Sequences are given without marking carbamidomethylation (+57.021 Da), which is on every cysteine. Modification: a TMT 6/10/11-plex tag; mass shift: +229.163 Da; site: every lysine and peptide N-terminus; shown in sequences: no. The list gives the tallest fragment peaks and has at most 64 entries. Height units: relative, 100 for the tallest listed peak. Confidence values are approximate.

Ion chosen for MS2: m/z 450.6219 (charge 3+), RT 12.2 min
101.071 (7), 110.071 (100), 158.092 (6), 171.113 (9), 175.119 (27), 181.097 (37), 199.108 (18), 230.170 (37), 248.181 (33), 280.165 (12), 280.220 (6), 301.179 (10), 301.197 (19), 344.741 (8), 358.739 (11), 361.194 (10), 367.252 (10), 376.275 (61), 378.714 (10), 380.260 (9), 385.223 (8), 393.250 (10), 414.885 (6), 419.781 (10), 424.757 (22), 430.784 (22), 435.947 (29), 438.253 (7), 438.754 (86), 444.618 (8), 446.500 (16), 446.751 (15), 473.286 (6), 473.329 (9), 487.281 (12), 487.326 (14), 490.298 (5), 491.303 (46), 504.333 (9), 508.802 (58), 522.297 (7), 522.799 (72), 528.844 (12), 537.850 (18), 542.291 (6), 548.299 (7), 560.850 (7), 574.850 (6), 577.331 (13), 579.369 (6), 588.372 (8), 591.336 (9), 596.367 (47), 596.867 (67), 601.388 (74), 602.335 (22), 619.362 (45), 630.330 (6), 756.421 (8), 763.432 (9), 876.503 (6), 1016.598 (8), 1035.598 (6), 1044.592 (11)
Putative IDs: {"KTATITTR": "90%"}
Modifications: only the fixed ones
Elemental formula: C53[13C]8H110N14[15N]2O17
Calculated mass: 1348.8444 Da
Source protein: E3 ubiquitin-protein ligase UBR4 (UBR4, Q5T4S7)
Species: Homo sapiens
Peak assignments: 158.092 y1-NH3, 175.119 y1, 230.170 whole tag, 344.741 b2 2+, 380.260 b3 2+, 430.784 b4 2+, 444.618 precursor-H2O 3+, 487.326 b5 2+, 490.298 y4, 528.844 b6-H2O 2+, 537.850 b6 2+, 579.369 b7-H2O 2+, 588.372 b7 2+, 763.432 y7

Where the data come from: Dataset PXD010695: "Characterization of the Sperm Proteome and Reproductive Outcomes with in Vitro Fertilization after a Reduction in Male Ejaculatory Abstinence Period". The sample material stems from Homo sapiens. Enzymatic digestion was performed using trypsin. Recorded with HCD fragmentation (instrument: Orbitrap Fusion).